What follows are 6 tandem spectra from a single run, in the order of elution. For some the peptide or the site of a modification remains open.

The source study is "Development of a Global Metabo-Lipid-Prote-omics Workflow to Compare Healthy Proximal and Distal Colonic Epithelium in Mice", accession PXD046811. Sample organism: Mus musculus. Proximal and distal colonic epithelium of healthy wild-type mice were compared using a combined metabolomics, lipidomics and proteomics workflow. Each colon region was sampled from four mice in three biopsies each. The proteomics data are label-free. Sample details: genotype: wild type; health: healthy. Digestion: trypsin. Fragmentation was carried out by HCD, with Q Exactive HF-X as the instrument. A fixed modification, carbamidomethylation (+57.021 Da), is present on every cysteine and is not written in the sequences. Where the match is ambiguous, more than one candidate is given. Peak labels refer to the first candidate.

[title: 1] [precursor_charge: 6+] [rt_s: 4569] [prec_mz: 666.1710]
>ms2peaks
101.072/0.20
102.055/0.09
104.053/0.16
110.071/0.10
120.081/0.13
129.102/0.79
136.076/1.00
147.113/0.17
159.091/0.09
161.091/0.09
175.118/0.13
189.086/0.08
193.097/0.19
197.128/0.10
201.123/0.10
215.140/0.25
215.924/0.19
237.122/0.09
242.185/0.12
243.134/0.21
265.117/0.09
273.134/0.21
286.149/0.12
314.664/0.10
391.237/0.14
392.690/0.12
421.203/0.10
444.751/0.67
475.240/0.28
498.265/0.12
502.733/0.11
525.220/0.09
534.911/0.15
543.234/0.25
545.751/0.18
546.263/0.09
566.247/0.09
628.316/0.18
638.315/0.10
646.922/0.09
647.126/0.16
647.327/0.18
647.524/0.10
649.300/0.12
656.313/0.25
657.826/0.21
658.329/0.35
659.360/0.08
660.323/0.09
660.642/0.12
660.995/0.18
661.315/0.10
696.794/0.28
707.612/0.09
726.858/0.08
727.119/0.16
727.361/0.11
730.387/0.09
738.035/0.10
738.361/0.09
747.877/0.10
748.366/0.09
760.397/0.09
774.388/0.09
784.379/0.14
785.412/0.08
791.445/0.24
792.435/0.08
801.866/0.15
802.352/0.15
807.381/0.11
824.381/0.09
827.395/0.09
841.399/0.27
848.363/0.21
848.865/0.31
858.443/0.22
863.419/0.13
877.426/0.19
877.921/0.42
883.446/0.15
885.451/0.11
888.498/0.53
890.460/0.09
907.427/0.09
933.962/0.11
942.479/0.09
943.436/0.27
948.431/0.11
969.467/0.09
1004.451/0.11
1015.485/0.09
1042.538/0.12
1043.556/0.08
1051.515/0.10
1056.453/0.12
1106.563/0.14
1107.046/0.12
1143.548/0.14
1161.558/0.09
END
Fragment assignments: [(101.072, "immonium Q"), (102.055, "a_1"), (120.081, "immonium F"), (129.102, "y_1-H2O"), (136.076, "immonium Y"), (147.113, "y_1"), (286.149, "b_2"), (391.237, "y_3"), (392.690, "b_6(2+)"), (421.203, "b_7(2+)"), (444.751, "y_9(2+)"), (498.265, "PGASGK internal"), (502.733, "b_8(2+)"), (525.220, "b_4-H2O"), (543.234, "b_4"), (638.315, "y_13(2+)"), (656.313, "b_5"), (661.315, "b_11-H2O(2+)"), (738.035, "y_21(3+)"), (784.379, "b_6"), (791.445, "y_8"), (824.381, "b_7-NH3"), (841.399, "b_7"), (888.498, "y_9"), (942.479, "y_27(3+)"), (1004.451, "b_8"), (1106.563, "y_21(2+)")]
Potential peptides:
1) ERPCLQGYYTAAELKPVFDRPPQDSNAPGASGKPFK: highly likely

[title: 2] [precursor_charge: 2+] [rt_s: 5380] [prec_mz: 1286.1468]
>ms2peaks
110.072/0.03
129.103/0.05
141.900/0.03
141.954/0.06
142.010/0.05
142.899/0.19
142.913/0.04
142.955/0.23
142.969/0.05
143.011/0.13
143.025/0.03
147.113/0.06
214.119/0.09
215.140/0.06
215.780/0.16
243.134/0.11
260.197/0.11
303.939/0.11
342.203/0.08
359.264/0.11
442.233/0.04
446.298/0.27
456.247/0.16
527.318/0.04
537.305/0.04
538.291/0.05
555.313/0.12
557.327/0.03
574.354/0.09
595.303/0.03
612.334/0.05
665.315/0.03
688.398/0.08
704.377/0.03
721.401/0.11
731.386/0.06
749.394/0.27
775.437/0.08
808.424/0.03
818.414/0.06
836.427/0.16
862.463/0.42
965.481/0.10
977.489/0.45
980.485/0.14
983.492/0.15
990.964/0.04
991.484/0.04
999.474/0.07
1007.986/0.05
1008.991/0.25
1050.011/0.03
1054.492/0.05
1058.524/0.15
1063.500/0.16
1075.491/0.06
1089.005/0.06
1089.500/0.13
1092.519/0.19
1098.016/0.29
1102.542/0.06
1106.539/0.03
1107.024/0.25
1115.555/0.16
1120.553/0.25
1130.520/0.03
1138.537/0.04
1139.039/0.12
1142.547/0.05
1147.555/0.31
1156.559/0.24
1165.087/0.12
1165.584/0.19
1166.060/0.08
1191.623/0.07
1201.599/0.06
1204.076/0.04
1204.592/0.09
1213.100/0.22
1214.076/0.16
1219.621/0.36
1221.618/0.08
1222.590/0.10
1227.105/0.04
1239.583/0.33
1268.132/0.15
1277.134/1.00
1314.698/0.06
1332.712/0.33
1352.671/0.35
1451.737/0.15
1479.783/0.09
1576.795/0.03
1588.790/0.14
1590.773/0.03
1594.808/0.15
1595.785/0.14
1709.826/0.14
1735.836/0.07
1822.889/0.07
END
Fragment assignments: [(110.072, "immonium H"), (129.103, "y_1-H2O"), (147.113, "y_1"), (214.119, "VN internal"), (215.140, "a_2"), (243.134, "b_2"), (260.197, "y_2"), (342.203, "b_3"), (359.264, "y_3"), (446.298, "y_4"), (456.247, "b_4"), (527.318, "a_5"), (537.305, "b_5-H2O"), (538.291, "b_5-NH3"), (555.313, "b_5"), (557.327, "y_5-NH3"), (574.354, "y_5"), (595.303, "b_6-NH3"), (612.334, "b_6"), (688.398, "y_6"), (721.401, "a_7"), (731.386, "b_7-H2O"), (749.394, "b_7"), (775.437, "y_7"), (818.414, "b_8-H2O"), (836.427, "b_8"), (862.463, "y_8"), (965.481, "b_9-H2O"), (977.489, "y_9"), (980.485, "y_17(2+)"), (983.492, "b_9"), (990.964, "b_18-NH3(2+)"), (999.474, "b_18(2+)"), (1008.991, "y_18(2+)"), (1050.011, "y_19-NH3(2+)"), (1054.492, "b_19-H2O(2+)"), (1058.524, "y_19(2+)"), (1063.500, "b_19(2+)"), (1075.491, "y_10-NH3"), (1092.519, "y_10"), (1098.016, "b_20-H2O(2+)"), (1102.542, "b_10-H2O"), (1106.539, "y_20-H2O(2+)"), (1107.024, "b_20(2+)"), (1115.555, "y_20(2+)"), (1120.553, "b_10"), (1147.555, "b_21-H2O(2+)"), (1156.559, "b_21(2+)"), (1165.087, "y_21(2+)"), (1165.584, "y_21(2+)+i"), (1191.623, "a_11"), (1201.599, "b_11-H2O"), (1204.076, "b_22-H2O(2+)"), (1204.592, "b_22-NH3(2+)"), (1213.100, "b_22(2+)"), (1219.621, "b_11"), (1221.618, "y_22(2+)"), (1239.583, "y_11"), (1277.134, "p-H2O(2+)"), (1314.698, "b_12-H2O"), (1332.712, "b_12"), (1352.671, "y_12"), (1451.737, "y_13"), (1479.783, "b_13"), (1576.795, "b_14-H2O"), (1588.790, "y_14"), (1594.808, "b_14"), (1709.826, "b_15"), (1822.889, "y_16")]
Potential peptides:
1) EIVNVGHSFHVIFDDSSNQSVLK: almost certain

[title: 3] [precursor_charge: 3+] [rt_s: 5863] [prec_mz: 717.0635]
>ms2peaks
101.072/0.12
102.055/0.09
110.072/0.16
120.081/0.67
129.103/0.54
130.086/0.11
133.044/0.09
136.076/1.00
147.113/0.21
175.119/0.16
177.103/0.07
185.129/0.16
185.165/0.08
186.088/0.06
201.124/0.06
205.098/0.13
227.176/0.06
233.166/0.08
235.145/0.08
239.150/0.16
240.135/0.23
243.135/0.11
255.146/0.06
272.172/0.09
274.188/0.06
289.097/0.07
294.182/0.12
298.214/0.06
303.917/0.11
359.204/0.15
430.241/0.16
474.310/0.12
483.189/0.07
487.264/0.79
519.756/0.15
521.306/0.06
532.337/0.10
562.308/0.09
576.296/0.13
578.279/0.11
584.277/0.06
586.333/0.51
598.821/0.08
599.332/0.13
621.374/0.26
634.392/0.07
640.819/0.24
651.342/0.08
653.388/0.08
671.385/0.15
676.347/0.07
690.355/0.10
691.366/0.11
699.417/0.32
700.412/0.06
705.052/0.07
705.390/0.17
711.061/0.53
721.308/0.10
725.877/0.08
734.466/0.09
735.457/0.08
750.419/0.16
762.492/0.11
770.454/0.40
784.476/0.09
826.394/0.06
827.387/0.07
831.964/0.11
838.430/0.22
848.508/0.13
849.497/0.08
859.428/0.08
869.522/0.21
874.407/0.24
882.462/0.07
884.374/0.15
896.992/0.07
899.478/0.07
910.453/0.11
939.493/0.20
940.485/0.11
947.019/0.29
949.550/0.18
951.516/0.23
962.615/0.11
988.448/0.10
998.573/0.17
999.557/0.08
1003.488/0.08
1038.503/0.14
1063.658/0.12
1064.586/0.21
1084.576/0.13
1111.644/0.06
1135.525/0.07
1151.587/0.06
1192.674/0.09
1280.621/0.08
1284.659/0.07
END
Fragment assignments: [(101.072, "a_1"), (102.055, "immonium E"), (120.081, "immonium F"), (129.103, "y_1-H2O"), (130.086, "y_1-NH3"), (147.113, "y_1"), (239.150, "b_2-H2O"), (240.135, "b_2-NH3"), (294.182, "y_2"), (521.306, "y_4"), (532.337, "y_9(2+)"), (584.277, "b_5-H2O"), (634.392, "y_5"), (653.388, "y_11(2+)"), (711.061, "p-H2O(3+)"), (762.492, "y_6"), (826.394, "b_7-H2O"), (827.387, "b_7-NH3"), (831.964, "y_14(2+)"), (939.493, "b_8-H2O"), (947.019, "y_16(2+)"), (962.615, "y_8"), (1063.658, "y_9"), (1192.674, "y_10")]
Potential peptides:
1) QKTEDELLETSLKLNLFK: almost certain
Probable co-eluting peptide: LLHTADVCQLEVALVGASPR (3+), giving y_1 175.119, b_2 227.176, y_2 272.172, y_3 359.204, y_4 430.241, y_5 487.264, y_6 586.333, y_7 699.417, b_7 750.419, y_8 770.454, y_9 869.522, b_8 910.453, b_9 1038.503, y_11 1111.644, b_10 1151.587

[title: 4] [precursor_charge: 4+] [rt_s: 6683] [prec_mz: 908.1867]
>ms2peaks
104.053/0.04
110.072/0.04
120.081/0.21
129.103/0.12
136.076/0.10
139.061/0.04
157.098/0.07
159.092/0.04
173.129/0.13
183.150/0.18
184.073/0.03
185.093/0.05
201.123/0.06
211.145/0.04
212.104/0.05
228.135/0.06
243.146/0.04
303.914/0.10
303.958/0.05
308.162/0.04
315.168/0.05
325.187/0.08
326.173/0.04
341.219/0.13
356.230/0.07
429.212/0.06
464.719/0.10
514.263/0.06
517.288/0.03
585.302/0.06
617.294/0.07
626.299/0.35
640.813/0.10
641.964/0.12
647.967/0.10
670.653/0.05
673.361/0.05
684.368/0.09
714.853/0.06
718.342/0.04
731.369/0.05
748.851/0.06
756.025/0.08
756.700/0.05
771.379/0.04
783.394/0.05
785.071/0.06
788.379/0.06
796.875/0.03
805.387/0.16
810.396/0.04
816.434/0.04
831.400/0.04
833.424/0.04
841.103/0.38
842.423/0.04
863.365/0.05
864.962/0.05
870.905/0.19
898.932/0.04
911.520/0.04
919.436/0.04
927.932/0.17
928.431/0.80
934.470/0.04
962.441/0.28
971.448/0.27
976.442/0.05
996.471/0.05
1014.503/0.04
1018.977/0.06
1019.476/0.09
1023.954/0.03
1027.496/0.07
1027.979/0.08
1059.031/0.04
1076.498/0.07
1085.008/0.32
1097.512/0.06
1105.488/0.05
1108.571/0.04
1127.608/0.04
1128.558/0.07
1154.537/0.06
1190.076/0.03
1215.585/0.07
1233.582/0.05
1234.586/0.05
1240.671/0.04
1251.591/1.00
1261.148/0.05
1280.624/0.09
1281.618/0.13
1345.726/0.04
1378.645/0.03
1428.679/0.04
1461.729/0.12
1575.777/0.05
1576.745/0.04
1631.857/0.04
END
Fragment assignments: [(104.053, "immonium M"), (110.072, "immonium H"), (120.081, "immonium F"), (129.103, "y_1-H2O"), (136.076, "immonium Y"), (159.092, "immonium W"), (173.129, "SI-CO internal"), (183.150, "PL-CO internal"), (201.123, "SI internal"), (211.145, "PL internal"), (212.104, "NP internal"), (228.135, "IN internal"), (315.168, "NSI internal"), (325.187, "INP internal"), (429.212, "NSIN internal"), (514.263, "b_5"), (585.302, "b_6"), (617.294, "y_10-H2O(2+)"), (626.299, "y_10(2+)"), (647.967, "b_17(3+)"), (684.368, "b_7"), (731.369, "y_12(2+)"), (748.851, "b_13(2+)"), (756.025, "b_20(3+)"), (796.875, "b_14-NH3(2+)"), (805.387, "b_14(2+)"), (810.396, "y_6"), (870.905, "b_15(2+)"), (927.932, "b_16(2+)"), (934.470, "b_9"), (962.441, "b_17-H2O(2+)"), (971.448, "b_17(2+)"), (996.471, "y_7"), (1018.977, "b_18-H2O(2+)"), (1019.476, "b_18-NH3(2+)"), (1027.979, "b_18(2+)"), (1076.498, "b_19-NH3(2+)"), (1085.008, "b_19(2+)"), (1154.537, "y_9"), (1190.076, "b_21(2+)"), (1233.582, "y_10-H2O"), (1234.586, "b_11"), (1251.591, "y_10"), (1461.729, "y_12"), (1575.777, "y_13")]
Potential peptides:
1) NGKDVAVSYYHFDLMNSINPLPGTWEEYLEK: almost certain
Probable co-eluting peptide: NKIPVEADFLFAYSTVPGYYSWR (3+), giving b_2 243.146, b_3 356.230, y_7 928.431, y_8 1027.496, b_10 1127.608, y_10 1215.585, b_12 1345.726, y_11 1378.645

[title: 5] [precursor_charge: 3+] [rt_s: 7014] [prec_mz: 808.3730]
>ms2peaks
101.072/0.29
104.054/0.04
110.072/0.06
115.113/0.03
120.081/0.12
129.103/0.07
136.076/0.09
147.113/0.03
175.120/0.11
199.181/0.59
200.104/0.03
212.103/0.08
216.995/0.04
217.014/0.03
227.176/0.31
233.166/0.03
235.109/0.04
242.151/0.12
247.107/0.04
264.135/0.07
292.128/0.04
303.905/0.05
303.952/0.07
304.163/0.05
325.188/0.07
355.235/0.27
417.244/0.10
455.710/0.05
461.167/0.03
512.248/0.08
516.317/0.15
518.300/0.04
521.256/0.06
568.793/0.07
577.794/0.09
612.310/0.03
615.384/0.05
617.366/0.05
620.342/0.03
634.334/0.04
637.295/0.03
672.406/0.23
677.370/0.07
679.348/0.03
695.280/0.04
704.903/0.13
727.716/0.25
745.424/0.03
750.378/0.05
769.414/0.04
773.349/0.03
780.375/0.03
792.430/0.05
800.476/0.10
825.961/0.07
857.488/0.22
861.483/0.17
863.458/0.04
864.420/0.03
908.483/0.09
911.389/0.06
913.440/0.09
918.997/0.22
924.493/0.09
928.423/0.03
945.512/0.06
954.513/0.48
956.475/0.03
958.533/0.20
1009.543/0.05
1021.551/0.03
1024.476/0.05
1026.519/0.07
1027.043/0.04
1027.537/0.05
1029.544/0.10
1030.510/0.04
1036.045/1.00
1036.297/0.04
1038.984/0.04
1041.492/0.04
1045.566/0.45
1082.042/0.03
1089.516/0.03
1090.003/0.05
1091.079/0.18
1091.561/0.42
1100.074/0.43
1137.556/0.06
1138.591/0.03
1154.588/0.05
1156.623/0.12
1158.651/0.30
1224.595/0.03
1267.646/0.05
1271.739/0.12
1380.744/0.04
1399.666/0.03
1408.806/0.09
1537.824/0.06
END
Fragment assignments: [(101.072, "immonium Q"), (104.054, "immonium M"), (129.103, "y_1-H2O"), (136.076, "immonium Y"), (147.113, "y_1"), (617.366, "y_6"), (634.334, "y_11(2+)"), (745.424, "y_7"), (908.483, "y_8"), (1038.984, "y_17(2+)"), (1089.516, "y_18(2+)"), (1267.646, "y_11")]
Potential peptides:
1) SGTTWM[Oxidation]SEIM[Oxidation]DMIYQGGKLDK: highly likely
Probable co-eluting peptide: LLQYADALEHLLSTGQGVVLER (3+), giving y_1 175.120, b_2 227.176, y_2 304.163, b_3 355.235, y_4 516.317, b_4 518.300, y_5 615.384, y_6 672.406, y_8 857.488, y_9 958.533, y_10 1045.566, b_10 1154.588, y_11 1158.651, y_12 1271.739, y_13 1408.806

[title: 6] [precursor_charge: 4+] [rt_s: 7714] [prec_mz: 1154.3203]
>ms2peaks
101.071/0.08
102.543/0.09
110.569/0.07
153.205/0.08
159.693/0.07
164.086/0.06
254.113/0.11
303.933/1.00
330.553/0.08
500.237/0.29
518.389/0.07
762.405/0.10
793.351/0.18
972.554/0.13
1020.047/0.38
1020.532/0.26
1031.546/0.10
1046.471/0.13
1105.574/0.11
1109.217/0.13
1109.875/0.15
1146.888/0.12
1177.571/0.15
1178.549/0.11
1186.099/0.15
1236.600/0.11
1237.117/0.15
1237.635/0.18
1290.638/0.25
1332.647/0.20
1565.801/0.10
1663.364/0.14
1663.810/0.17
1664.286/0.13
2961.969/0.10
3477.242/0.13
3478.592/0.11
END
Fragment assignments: none made
Potential peptides: unassigned